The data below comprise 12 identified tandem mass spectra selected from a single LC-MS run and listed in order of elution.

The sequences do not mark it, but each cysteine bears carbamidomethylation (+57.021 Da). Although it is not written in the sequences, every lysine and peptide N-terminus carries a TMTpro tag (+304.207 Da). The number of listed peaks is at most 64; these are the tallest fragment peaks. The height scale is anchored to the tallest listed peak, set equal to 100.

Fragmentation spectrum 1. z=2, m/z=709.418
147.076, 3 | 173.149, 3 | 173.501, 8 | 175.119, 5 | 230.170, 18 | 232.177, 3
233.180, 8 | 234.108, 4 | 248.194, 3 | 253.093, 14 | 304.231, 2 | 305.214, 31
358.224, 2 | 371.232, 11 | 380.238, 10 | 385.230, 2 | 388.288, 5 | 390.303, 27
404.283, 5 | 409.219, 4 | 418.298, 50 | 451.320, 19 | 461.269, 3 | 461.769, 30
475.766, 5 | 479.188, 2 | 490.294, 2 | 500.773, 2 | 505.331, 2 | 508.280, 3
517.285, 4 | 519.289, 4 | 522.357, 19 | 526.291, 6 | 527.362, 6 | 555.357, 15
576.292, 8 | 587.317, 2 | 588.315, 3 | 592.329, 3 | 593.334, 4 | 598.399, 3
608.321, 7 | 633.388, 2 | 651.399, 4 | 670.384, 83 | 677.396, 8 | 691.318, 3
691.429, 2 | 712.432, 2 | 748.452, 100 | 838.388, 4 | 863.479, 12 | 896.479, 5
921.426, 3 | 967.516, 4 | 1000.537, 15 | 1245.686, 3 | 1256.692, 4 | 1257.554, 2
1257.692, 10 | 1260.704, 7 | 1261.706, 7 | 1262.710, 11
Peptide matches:
#1 IHDPEAK [probable, 95%]
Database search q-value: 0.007 | Protein's organism: Rattus norvegicus | Precursor neutral mass: 1416.821 Da
Annotated peaks: y1 451.320, y2 522.357, y3 651.399, y4 748.452, y5 863.479, y6 1000.537, y6 2+ 500.773, b1 418.298, b2 555.357, b3 670.384, b5 896.479, b6 967.516, y2-NH3 505.331, y3-H2O 633.388, a1 390.303, a2 527.362, int(HD) 253.093, int(HDPE) 479.188, intact tag 305.214

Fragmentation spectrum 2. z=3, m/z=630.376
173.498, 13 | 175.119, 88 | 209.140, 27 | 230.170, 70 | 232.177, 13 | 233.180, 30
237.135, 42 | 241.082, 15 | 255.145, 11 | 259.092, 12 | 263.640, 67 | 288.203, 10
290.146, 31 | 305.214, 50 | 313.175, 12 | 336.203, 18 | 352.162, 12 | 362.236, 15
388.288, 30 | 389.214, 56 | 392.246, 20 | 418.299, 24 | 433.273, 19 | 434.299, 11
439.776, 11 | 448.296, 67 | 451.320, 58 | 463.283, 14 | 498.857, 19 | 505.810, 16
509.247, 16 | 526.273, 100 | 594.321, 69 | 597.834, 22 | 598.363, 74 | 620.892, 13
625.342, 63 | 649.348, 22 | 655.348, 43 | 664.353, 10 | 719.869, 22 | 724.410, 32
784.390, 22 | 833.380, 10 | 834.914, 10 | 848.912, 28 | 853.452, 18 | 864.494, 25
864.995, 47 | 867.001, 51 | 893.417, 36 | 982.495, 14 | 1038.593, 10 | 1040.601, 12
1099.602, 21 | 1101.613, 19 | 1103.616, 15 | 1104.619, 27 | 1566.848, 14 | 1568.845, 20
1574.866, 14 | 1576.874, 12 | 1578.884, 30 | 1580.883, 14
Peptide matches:
#1 GATDEDIKK [probable, 90%]
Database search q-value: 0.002 | Protein's organism: Rattus norvegicus | Precursor neutral mass: 1888.106 Da
Annotated peaks: y1 451.320, y3 2+ 498.857, y5 2+ 620.892, b1 362.236, b2 433.273, b4 649.348, b6 893.417, intact tag 305.214

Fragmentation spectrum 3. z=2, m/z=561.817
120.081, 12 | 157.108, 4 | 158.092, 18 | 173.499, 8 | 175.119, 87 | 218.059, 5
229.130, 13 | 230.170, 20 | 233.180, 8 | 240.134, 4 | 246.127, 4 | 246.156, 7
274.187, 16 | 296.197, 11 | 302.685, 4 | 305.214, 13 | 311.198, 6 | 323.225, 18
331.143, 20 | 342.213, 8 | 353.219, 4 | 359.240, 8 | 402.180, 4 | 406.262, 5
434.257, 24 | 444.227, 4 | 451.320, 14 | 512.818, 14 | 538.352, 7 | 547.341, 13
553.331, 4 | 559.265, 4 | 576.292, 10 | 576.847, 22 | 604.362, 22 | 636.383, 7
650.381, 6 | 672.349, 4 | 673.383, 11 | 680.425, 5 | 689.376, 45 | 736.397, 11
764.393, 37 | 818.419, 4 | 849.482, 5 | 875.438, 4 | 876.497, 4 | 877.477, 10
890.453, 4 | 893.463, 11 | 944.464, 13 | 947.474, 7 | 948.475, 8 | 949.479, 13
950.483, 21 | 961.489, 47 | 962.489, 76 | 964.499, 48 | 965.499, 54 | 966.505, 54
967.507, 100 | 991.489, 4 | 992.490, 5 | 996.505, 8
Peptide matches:
#1 ELGCLAR [secure, 98%]
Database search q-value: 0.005 | Protein's organism: Rattus norvegicus | Precursor neutral mass: 1121.619 Da
Annotated peaks: y1 175.119, y2 246.156, y3 359.240, y5 576.292, y6 689.376, b1 434.257, b2 547.341, b3 604.362, b4 764.393, b5 877.477, y1-H2O 157.108, y1-NH3 158.092, y2-NH3 229.130, y3-NH3 342.213, y5-NH3 559.265, y6-NH3 672.349, a1 406.262, a4 736.397, a5 849.482, int(LGC) 331.143, int(GCLA) 402.180, int(LGCL) 444.227, intact tag 305.214

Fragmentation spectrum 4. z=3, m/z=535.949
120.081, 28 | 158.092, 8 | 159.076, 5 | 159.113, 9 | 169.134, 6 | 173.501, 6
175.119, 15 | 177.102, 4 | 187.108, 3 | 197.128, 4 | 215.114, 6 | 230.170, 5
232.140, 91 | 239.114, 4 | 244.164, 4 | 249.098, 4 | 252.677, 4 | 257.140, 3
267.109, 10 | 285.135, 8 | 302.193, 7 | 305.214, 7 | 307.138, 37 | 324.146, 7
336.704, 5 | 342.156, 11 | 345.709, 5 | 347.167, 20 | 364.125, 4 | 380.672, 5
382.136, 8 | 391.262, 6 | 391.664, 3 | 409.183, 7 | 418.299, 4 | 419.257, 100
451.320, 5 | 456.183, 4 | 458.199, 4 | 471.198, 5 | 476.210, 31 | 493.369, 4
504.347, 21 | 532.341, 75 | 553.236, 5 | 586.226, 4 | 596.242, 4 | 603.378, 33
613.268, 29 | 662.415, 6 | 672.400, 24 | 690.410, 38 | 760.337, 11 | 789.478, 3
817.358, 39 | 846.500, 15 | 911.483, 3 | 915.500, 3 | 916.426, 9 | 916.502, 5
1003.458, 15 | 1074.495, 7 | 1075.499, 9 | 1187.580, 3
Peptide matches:
#1 NIASVGFHEDGR [secure, 99%]
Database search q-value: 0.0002 | Precursor neutral mass: 1604.825 Da
Annotated peaks: y1 175.119, y2 232.140, y3 347.167, y4 476.210, y5 613.268, y5 2+ 307.138, y6 760.337, y6 2+ 380.672, y7 817.358, y7 2+ 409.183, y8 916.426, y9 1003.458, y10 1074.495, y11 1187.580, b1 419.257, b2 532.341, b3 603.378, b4 690.410, b5 789.478, b6 846.500, y1-NH3 158.092, y2-NH3 215.114, y4-H2O 458.199, y5-NH3 596.242, b4-H2O 672.400, a1 391.262, a2 504.347, a4 662.415, int(AS) 159.076, int(SV-CO) 159.113, int(SV) 187.108, int(HE-CO) 239.114, int(HE-H2O) 249.098, int(FH-CO) 257.140, int(HE) 267.109, int(FH) 285.135, int(GFH) 342.156, int(HED-H2O) 364.125, int(HED) 382.136, int(GFHE) 471.198, Imm-F 120.081, intact tag 305.214, y10 iso1 1075.499

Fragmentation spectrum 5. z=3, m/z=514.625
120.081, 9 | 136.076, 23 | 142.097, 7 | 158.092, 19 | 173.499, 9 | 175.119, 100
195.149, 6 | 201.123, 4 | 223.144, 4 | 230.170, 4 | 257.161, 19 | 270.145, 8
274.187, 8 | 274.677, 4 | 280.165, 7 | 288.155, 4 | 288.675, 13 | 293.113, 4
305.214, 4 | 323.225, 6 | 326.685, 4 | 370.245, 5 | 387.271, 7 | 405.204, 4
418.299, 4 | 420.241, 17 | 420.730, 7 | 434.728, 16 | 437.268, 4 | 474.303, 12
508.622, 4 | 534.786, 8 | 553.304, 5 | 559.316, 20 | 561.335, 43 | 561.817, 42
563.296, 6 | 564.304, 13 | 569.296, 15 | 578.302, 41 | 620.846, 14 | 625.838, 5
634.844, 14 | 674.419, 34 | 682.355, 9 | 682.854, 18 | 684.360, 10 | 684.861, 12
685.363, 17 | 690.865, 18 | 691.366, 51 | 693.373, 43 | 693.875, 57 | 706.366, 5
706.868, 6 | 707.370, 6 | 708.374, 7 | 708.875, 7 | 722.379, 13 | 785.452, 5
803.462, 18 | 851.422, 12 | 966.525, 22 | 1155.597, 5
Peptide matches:
#1 DRYEISSLVR [secure, 99%]
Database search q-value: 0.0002 | Precursor neutral mass: 1540.853 Da
Annotated peaks: y1 175.119, y2 274.187, y3 387.271, y4 474.303, y5 561.335, y6 674.419, y7 803.462, y8 966.525, y9 2+ 561.817, b1 420.241, b2 2+ 288.675, b4 2+ 434.728, b6 2+ 534.786, b7 1155.597, b7 2+ 578.302, b8 2+ 634.844, y1-NH3 158.092, y2-NH3 257.161, y3-NH3 370.245, y7-H2O 785.452, y9-NH3 2+ 553.304, b2-NH3 559.316, b3-NH3 722.379, b4-NH3 851.422, b7-H2O 2+ 569.296, b8-H2O 2+ 625.838, precursor-H2O 3+ 508.622, int(IS) 201.123, int(ISS-H2O) 270.145, int(ISS) 288.155, int(YE) 293.113, Imm-Y 136.076, intact tag 305.214

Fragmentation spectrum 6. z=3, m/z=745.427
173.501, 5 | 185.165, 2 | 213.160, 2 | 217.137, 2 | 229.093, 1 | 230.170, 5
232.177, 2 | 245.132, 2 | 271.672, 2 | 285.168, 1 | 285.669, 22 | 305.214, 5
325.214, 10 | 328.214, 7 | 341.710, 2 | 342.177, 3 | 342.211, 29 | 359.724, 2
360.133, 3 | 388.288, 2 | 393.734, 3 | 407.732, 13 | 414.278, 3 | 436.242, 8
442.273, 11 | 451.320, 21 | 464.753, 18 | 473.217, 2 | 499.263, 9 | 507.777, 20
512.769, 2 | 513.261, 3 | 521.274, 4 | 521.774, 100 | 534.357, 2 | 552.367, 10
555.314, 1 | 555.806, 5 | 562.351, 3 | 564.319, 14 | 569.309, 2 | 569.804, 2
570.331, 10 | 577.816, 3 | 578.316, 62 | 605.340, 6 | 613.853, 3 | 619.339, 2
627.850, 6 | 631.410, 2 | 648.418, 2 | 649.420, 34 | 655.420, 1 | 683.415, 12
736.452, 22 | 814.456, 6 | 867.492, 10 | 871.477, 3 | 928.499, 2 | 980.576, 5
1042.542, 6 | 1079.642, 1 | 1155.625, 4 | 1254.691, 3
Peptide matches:
#1 HQLMGGNLVIMSPTK [secure, 99%]
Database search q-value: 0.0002 | Protein's organism: Rattus norvegicus | Precursor neutral mass: 2233.259 Da
Annotated peaks: y1 451.320, y2 552.367, y3 649.420, y3 2+ 325.214, y4 736.452, y5 867.492, y6 980.576, y7 1079.642, b1 442.273, b2 570.331, b2 2+ 285.669, b3 683.415, b3 2+ 342.211, b4 814.456, b4 2+ 407.732, b5 871.477, b5 2+ 436.242, b6 928.499, b6 2+ 464.753, b7 1042.542, b7 2+ 521.774, b8 1155.625, b8 2+ 578.316, b9 1254.691, b9 2+ 627.850, y2-H2O 534.357, y3-H2O 631.410, y4-H2O 2+ 359.724, b7-H2O 2+ 512.769, b7-NH3 2+ 513.261, b8-H2O 2+ 569.309, b8-NH3 2+ 569.804, b9-NH3 2+ 619.339, a1 414.278, a3 655.420, int(LV-CO) 185.165, int(LV) 213.160, int(LM-CO) 217.137, int(GGN) 229.093, int(LM) 245.132, int(GGNL) 342.177, int(MGGN) 360.133, intact tag 305.214

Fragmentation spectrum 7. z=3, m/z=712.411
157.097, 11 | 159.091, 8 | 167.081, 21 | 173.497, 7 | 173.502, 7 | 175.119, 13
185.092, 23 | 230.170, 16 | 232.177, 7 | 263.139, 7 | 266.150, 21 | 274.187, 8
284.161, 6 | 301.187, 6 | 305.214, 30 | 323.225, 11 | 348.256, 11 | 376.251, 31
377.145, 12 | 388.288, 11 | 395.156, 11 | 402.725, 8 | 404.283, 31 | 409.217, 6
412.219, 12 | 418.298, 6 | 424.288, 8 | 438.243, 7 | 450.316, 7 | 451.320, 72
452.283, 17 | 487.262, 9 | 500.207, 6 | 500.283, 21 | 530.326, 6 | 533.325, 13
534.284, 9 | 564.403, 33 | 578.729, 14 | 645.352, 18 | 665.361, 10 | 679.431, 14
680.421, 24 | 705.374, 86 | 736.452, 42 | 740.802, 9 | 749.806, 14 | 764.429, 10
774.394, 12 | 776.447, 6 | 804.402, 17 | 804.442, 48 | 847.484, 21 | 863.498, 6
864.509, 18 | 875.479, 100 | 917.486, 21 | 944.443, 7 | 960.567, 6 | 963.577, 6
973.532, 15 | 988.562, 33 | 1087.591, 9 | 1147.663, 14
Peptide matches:
#1 VEGDVALPSVQGDLK [secure, 99%]
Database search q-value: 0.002 | Precursor neutral mass: 2134.211 Da
Annotated peaks: y1 451.320, y2 564.403, y3 679.431, y4 736.452, y5 864.509, y6 963.577, y8 1147.663, b1 404.283, b2 533.325, b4 705.374, b5 804.442, b6 875.479, b7 988.562, y5-NH3 847.484, a5 776.447, a7 960.567, int(PS-CO) 157.097, int(PS-H2O) 167.081, int(PS) 185.092, int(PSV-H2O) 266.150, int(PSV) 284.161, int(PSVQ) 412.219, intact tag 305.214

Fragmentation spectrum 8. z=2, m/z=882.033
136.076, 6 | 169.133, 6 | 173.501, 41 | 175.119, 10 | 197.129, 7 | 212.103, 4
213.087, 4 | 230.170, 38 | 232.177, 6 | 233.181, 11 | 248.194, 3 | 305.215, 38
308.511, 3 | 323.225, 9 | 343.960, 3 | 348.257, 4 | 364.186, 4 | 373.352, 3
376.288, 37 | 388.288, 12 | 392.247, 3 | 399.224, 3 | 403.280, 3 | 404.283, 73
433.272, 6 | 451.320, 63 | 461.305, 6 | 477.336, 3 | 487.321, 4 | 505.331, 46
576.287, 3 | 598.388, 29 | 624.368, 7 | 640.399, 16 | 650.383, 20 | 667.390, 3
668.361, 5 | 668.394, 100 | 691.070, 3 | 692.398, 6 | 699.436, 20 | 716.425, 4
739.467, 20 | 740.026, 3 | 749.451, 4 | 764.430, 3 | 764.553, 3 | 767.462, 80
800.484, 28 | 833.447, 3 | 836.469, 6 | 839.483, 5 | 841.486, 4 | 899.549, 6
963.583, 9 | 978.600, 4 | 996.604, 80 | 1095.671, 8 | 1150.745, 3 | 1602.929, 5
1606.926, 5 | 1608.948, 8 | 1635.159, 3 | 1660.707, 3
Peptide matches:
#1 VTYVPVTTFK [secure, 99%]
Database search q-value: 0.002 | Precursor neutral mass: 1762.051 Da
Annotated peaks: y1 451.320, y2 598.388, y3 699.436, y4 800.484, y5 899.549, y6 996.604, y7 1095.671, b1 404.283, b2 505.331, b3 668.394, b4 767.462, b6 963.583, y6-H2O 978.600, b2-H2O 487.321, b3-H2O 650.383, b4-H2O 749.451, a1 376.288, a2 477.336, a3 640.399, a4 739.467, int(VP-CO) 169.133, int(VP) 197.129, int(TYV) 364.186, int(PVTT) 399.224, Imm-Y 136.076, intact tag 305.215

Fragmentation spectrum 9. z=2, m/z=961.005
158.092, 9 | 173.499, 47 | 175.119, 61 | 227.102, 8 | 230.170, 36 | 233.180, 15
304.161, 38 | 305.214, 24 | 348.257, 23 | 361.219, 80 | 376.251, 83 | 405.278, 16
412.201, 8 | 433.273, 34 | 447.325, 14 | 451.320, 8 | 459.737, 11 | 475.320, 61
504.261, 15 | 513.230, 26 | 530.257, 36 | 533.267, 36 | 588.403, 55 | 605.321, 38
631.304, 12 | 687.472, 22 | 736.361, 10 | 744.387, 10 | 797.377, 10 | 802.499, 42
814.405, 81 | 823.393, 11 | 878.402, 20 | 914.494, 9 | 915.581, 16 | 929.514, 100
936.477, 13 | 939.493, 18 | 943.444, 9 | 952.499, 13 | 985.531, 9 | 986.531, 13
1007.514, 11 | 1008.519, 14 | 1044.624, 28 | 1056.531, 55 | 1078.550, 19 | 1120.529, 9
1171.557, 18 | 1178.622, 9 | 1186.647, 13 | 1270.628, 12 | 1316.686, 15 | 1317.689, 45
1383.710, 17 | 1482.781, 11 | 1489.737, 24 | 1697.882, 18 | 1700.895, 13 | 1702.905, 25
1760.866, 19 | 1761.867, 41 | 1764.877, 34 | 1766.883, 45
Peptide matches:
#1 QGDMSLAAVLTPEER [secure, 99%]
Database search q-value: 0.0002 | Protein's organism: Rattus norvegicus | Precursor neutral mass: 1919.995 Da
Annotated peaks: y1 175.119, y2 304.161, y4 530.257, y5 631.304, y6 744.387, y8 914.494, y9 985.531, y12 1316.686, b1 433.273, b3 605.321, b4 736.361, b5 823.393, b6 936.477, b7 1007.514, b8 1078.550, y1-NH3 158.092, y4-NH3 513.230, a1 405.278, precursor-NH3 2+ 952.499, intact tag 305.214
Likely co-fragmented peptide: AVLVDLEPGTM[Oxidation]DSVR (2+, m/z 961.51): y3 361.219, b2 475.320, b3 588.403, b4 687.472, b5 802.499, y8 878.402, b6 915.581, b7 1044.624, y10 1120.529

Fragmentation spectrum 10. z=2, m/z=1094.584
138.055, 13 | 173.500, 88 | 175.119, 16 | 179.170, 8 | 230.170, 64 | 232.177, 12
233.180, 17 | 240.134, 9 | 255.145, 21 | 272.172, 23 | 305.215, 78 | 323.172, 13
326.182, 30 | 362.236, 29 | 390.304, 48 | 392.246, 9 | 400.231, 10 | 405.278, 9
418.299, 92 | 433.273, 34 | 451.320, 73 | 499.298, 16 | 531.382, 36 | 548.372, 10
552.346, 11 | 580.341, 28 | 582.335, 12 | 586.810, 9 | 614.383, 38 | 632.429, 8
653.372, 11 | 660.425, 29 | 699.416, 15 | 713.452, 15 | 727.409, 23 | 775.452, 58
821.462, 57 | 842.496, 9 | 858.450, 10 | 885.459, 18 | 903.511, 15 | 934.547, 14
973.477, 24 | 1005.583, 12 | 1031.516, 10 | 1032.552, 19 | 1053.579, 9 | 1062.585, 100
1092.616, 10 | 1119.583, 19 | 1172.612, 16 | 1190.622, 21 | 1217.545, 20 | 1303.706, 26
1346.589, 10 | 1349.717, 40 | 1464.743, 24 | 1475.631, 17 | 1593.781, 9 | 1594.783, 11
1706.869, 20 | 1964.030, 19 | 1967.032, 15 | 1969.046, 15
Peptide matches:
#1 ILEDQESALPAAM[Oxidation]VQPR [secure, 99%]
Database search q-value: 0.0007 | Precursor neutral mass: 2187.153 Da
Annotated peaks: y1 175.119, y2 272.172, y3 400.231, y4 499.298, y8 885.459, b1 418.299, b2 531.382, b3 660.425, b4 775.452, b5 903.511, b6 1032.552, b7 1119.583, b8 1190.622, b9 1303.706, y2-NH3 255.145, y5-CH4SO 582.335, y6-CH4SO 653.372, y8-CH4SO 821.462, y9-CH4SO 934.547, y10-CH4SO 1005.583, y11-CH4SO 1092.616, y13-CH4SO 1349.717, y14-CH4SO 1464.743, y15-CH4SO 1593.781, y16-CH4SO 1706.869, b8-H2O 1172.612, a1 390.304, a3 632.429, precursor-CH4SO 2+ 1062.585, int(PAA) 240.134, intact tag 305.215, y15-CH4SO iso1 1594.783

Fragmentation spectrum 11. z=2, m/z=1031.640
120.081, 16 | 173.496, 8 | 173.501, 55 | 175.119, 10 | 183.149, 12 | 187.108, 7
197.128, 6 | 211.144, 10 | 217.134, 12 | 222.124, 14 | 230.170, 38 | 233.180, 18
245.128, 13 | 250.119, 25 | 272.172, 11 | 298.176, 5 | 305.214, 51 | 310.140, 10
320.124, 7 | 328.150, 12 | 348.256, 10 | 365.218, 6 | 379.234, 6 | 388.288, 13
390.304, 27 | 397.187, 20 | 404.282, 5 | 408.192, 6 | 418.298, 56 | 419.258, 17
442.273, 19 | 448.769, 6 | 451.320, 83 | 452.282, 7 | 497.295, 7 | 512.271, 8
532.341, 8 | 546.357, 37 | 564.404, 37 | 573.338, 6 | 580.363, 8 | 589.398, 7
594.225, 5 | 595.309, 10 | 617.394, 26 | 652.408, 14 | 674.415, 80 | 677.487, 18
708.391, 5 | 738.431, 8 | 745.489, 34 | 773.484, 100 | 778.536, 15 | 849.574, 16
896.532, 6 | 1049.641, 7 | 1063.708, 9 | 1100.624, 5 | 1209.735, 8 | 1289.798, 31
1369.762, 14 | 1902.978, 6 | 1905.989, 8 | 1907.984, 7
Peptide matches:
#1 LQAGVPETIATLLK [secure, 99%]
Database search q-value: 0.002 | Precursor neutral mass: 2061.265 Da
Annotated peaks: y1 451.320, y2 564.404, y3 677.487, y4 778.536, y5 849.574, y7 1063.708, y9 1289.798, b1 418.298, b2 546.357, b3 617.394, b4 674.415, b5 773.484, b8 1100.624, a1 390.304, a3 589.398, a5 745.489, int(VP) 197.128, int(PET-H2O) 310.140, int(PET) 328.150, int(PETIA) 512.271, intact tag 305.214

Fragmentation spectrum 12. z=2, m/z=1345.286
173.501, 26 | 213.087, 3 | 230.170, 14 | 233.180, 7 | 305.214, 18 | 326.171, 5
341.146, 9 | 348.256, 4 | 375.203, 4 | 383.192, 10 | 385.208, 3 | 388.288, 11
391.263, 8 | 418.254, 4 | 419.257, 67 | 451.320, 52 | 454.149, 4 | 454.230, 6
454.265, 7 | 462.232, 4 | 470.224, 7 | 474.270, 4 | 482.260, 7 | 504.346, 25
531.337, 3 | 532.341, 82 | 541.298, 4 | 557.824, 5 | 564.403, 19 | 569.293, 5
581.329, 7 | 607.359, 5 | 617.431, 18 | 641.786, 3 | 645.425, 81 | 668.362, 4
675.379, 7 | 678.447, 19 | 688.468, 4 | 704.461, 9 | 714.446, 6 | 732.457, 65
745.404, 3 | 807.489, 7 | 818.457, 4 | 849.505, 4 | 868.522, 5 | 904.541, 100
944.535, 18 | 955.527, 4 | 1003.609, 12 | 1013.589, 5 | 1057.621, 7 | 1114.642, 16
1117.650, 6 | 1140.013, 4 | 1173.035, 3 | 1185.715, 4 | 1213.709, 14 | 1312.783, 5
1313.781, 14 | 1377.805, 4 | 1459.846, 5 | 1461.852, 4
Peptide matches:
#1 NLISPDLGVVFLNVPENLK [secure, 99%]
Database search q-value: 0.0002 | Protein's organism: Rattus norvegicus | Precursor neutral mass: 2688.557 Da
Annotated peaks: y1 451.320, y2 564.403, y3 678.447, y4 807.489, y5 904.541, y6 1003.609, y7 1117.650, y9 1377.805, b1 419.257, b2 532.341, b3 645.425, b4 732.457, b6 944.535, b7 1057.621, b8 1114.642, b9 1213.709, b10 1312.783, b11 1459.846, b4-H2O 714.446, a1 391.263, a2 504.346, a3 617.431, a4 704.461, a9 1185.715, int(PD) 213.087, int(PDL) 326.171, int(PEN) 341.146, int(FLN) 375.203, int(PDLG) 383.192, int(DLGV) 385.208, int(PENL) 454.230, int(VFLN) 474.270, int(PDLGV) 482.260, int(PDLGVV) 581.329, intact tag 305.214

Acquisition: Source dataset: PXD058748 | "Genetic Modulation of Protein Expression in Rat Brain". The sample analysed here came from Rattus norvegicus. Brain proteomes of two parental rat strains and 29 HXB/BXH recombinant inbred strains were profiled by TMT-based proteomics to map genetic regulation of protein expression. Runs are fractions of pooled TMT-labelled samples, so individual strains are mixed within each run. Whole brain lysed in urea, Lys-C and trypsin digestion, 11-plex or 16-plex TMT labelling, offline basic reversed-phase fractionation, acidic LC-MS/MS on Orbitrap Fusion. Sample conditions: material: whole brain. Protease used: trypsin. Instrument: Orbitrap Fusion, HCD.